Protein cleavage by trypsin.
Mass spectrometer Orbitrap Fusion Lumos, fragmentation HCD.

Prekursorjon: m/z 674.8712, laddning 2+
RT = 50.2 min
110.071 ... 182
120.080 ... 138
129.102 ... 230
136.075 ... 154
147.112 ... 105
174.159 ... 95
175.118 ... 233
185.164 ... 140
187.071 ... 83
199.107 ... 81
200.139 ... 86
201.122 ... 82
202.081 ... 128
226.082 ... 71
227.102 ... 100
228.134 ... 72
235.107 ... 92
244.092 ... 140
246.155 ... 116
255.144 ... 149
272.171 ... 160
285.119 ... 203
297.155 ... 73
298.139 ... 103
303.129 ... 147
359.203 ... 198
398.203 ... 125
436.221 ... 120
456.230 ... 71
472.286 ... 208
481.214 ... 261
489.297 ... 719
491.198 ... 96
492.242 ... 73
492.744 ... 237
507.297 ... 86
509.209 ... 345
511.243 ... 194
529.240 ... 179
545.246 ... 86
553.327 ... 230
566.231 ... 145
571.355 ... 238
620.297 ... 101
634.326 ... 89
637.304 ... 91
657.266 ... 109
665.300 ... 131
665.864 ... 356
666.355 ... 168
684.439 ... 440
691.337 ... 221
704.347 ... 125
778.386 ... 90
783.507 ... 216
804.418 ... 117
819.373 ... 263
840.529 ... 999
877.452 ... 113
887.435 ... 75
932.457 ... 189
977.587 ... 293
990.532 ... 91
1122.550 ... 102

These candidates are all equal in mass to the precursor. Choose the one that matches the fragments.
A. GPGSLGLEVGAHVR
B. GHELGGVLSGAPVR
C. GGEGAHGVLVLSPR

Chosen: C (GGEGAHGVLVLSPR). Matched b and y ions stand at 1 for A, 1 for B and 18 for C.

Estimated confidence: 99%
Peaks accounted for: 175.118 -> y1; 272.171 -> y2; 359.203 -> y3; 472.286 -> y4; 571.355 -> y5; 684.439 -> y6; 783.507 -> y7; 840.529 -> y8; 977.587 -> y9; 489.297 -> y9^2; 553.327 -> y11^2; 244.092 -> b3; 509.209 -> b6; 566.231 -> b7; 665.300 -> b8; 778.386 -> b9; 877.452 -> b10; 990.532 -> b11; 255.144 -> y2-NH3; 226.082 -> b3-H2O; 491.198 -> b6-H2O; 481.214 -> a6; 637.304 -> a8; 665.864 -> precursor-H2O^2; 666.355 -> precursor-NH3^2; 187.071 -> internal-GE; 201.122 -> internal-LS; 110.071 -> imm(H)